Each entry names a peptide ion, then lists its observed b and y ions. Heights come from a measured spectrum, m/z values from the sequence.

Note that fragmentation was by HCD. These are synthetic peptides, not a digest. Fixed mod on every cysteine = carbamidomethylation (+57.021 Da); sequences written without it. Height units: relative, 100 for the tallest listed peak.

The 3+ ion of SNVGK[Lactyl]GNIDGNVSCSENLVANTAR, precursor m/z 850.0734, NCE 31
175.119: 24 = y1
202.082: 56 = b2
246.156: 13 = y2
301.151: 20 = b3
347.204: 16 = y3
358.172: 14 = b4
365.180: 4 = b7^2+
421.722: 1 = b8^2+
461.247: 25 = y4
507.746: 3 = b10^2+
532.284: 100 = y5
558.288: 25 = b5
564.768: 1 = b11^2+
614.302: 10 = b12^2+
615.310: 3 = b6
631.352: 83 = y6
657.818: 3 = b13^2+
729.353: 14 = b7
744.436: 25 = y7
767.868: 4 = y14^2+
842.437: 17 = b8
858.479: 35 = y8
957.464: 5 = b9
987.522: 11 = y9
1014.485: 3 = b10
1074.554: 22 = y10
1096.024: 1 = y20^2+
1128.528: 11 = b11
1227.596: 6 = b12
1314.628: 1 = b13
1591.749: 2 = y15

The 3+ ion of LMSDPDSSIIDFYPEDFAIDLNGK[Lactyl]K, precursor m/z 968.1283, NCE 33
147.113: 59 = y1
245.132: 16 = b2
347.229: 19 = y2
404.250: 30 = y3
447.191: 27 = b4
518.293: 27 = y4
631.377: 30 = y5
709.862: 23 = y12^2+
746.404: 90 = y6
833.335: 22 = b8
859.488: 38 = y7
930.525: 46 = y8
1059.503: 24 = b10
1192.621: 38 = y10
1418.716: 100 = y12

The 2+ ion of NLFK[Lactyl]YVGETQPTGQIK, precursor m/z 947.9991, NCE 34
147.113: 13 = y1
228.134: 44 = b2
260.197: 7 = y2
375.203: 48 = b3
388.255: 3 = y3
445.277: 15 = y4
512.261: 7 = b8^2+
546.325: 3 = y5
575.319: 25 = b4
643.377: 100 = y6
738.382: 9 = b5
771.436: 4 = y7
872.484: 21 = y8
1001.526: 10 = y9
1058.548: 92 = y10
1124.562: 4 = b9
1157.616: 50 = y11
1320.679: 55 = y12
1520.796: 14 = y13
1667.864: 7 = y14

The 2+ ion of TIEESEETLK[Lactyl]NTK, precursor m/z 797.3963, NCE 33
147.113: 18 = y1
215.139: 100 = b2
248.160: 15 = y2
344.182: 29 = b3
362.203: 57 = y3
473.224: 10 = b4
560.256: 5 = b5
562.320: 72 = y4
675.404: 38 = y5
776.451: 54 = y6
818.341: 4 = b7
905.494: 56 = y7
1034.536: 33 = y8
1121.568: 93 = y9
1232.589: 16 = b10
1250.611: 54 = y10
1379.654: 89 = y11

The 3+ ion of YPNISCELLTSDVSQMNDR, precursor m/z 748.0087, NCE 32
175.119: 100 = y1
261.123: 34 = b2
290.146: 6 = y2
375.166: 16 = b3
404.189: 17 = y3
488.250: 16 = b4
535.229: 32 = y4
575.282: 7 = b5
633.293: 17 = y11^2+
663.288: 32 = y5
689.835: 4 = y12^2+
735.313: 3 = b6
750.320: 71 = y6
834.372: 2 = y14^2+
849.388: 44 = y7
864.356: 59 = b7
964.415: 31 = y8
977.440: 34 = b8
991.451: 12 = y17^2+
1051.447: 22 = y9
1090.524: 5 = b9
1152.495: 23 = y10
1265.579: 3 = y11
1393.630: 4 = b12

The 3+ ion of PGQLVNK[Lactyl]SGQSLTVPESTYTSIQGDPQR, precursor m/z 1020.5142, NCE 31
175.119: 100 = y1
283.140: 14 = b3
400.230: 71 = y3
495.293: 45 = b5
515.257: 32 = y4
541.285: 15 = b10^2+
572.279: 44 = y5
584.801: 30 = b11^2+
691.867: 9 = b13^2+
700.337: 51 = y6
741.347: 31 = y13^2+
789.873: 30 = y14^2+
809.452: 19 = b7
813.421: 5 = y7
854.449: 7 = b16^2+
896.484: 6 = b8
900.453: 20 = y8
948.489: 6 = b18^2+
1001.501: 17 = y9
1081.564: 6 = b10
1124.061: 6 = b21^2+
1164.564: 16 = y10
1168.596: 11 = b11
1265.612: 24 = y11
1273.143: 2 = b24^2+
1352.644: 10 = y12
1382.727: 3 = b13
1481.796: 5 = b14
1578.740: 73 = y14
1578.849: 2 = b15
1677.808: 1 = y15

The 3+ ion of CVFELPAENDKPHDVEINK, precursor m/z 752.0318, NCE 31
131.081: 6 = y2^2+
147.113: 49 = y1
260.106: 76 = b2
261.156: 40 = y2
374.240: 16 = y3
407.175: 41 = b3
476.248: 10 = y8^2+
503.282: 18 = y4
536.217: 30 = b4
540.296: 12 = y9^2+
602.351: 7 = y5
652.303: 2 = b11^2+
654.831: 7 = y11^2+
754.871: 6 = y13^2+
803.397: 100 = y14^2+
817.391: 1 = b7
859.939: 32 = y15^2+
876.406: 2 = b15^2+
924.460: 21 = y16^2+
940.928: 2 = b16^2+
946.434: 23 = b8
951.489: 40 = y8
997.995: 28 = y17^2+
1047.529: 6 = y18^2+
1079.584: 5 = y9
1194.611: 1 = y10
1308.654: 6 = y11
1605.787: 8 = y14

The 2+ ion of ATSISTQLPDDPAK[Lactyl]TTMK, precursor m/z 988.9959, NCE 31
147.113: 11 = y1
173.092: 9 = b2
260.124: 14 = b3
278.153: 5 = y2
373.208: 11 = b4
379.201: 5 = y3
460.240: 4 = b5
480.249: 49 = y4
561.288: 4 = b6
680.365: 3 = y5
689.346: 10 = b7
751.402: 1 = y6
759.379: 3 = y13^2+
802.430: 14 = b8
848.455: 71 = y7
953.477: 3 = y17^2+
963.482: 3 = y8
1078.509: 6 = y9
1175.561: 100 = y10
1226.590: 1 = b12
1288.645: 26 = y11
1517.752: 4 = y13
1604.784: 8 = y14